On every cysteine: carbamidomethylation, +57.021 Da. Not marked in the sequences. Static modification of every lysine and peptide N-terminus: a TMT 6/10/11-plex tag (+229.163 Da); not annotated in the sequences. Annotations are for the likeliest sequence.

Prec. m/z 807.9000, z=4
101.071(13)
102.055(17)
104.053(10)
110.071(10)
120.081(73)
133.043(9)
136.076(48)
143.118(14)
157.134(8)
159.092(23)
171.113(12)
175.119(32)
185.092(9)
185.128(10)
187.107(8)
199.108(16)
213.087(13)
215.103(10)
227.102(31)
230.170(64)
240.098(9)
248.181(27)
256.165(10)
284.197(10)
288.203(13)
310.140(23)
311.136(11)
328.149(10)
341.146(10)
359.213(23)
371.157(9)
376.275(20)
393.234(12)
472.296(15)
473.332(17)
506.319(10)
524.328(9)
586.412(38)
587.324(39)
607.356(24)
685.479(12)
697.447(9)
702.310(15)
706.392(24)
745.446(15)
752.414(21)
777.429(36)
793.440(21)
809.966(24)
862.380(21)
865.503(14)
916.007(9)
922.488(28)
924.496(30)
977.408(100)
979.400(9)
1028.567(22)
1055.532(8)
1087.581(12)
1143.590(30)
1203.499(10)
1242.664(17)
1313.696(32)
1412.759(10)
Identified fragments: 175.119 [y1] | 288.203 [y2] | 524.328 [y4] | 752.414 [y6] | 865.503 [y7] | 1028.567 [y8] | 1143.590 [y9] | 1242.664 [y10] | 1313.696 [y11] | 1412.759 [y12] | 359.213 [b1] | 472.296 [b2] | 587.324 [b3] | 862.380 [b5] | 977.408 [b6] | 1203.499 [b8] | 256.165 [internal AAL] | 284.197 [internal ALV] | 310.140 [internal PET-H2O] | 328.149 [internal PET] | 101.071 [imm Q] | 102.055 [imm E] | 110.071 [imm H] | 133.043 [imm C(cam)] | 136.076 [imm Y] | 230.170 [intact tag]
Suggested sequence: ELDCDDPETEQAALVAVDYINNHVLR [0.99]
PTMs: only the fixed ones
Elemental formula: C135[13C]4H219N36[15N]O49S
Source protein: Alpha-2-HS-glycoprotein (AHSG, A0A8C0P2U0)
Residues: 29-54
Precursor neutral mass: 3227.571 Da
Residues the ladder does not order: C4-D5, P7-E8, T9-L14, H23-V24
Another precursor seems to contribute: YLTWEPLKEPDQTNMFAVTSMLR, charge 4, m/z 807.93; its peaks: 506.319 [b2] | 706.392 [y6] | 777.429 [y7] | 793.440 [b4] | 922.488 [b5] | 924.496 [y8] | 1055.532 [y9]

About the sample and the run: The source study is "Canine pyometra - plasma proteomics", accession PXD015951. organism=Canis lupus familiaris. Recorded for this sample: material: blood plasma. The proteins were cleaved with trypsin. The experiment used Q Exactive Plus as its mass spectrometer.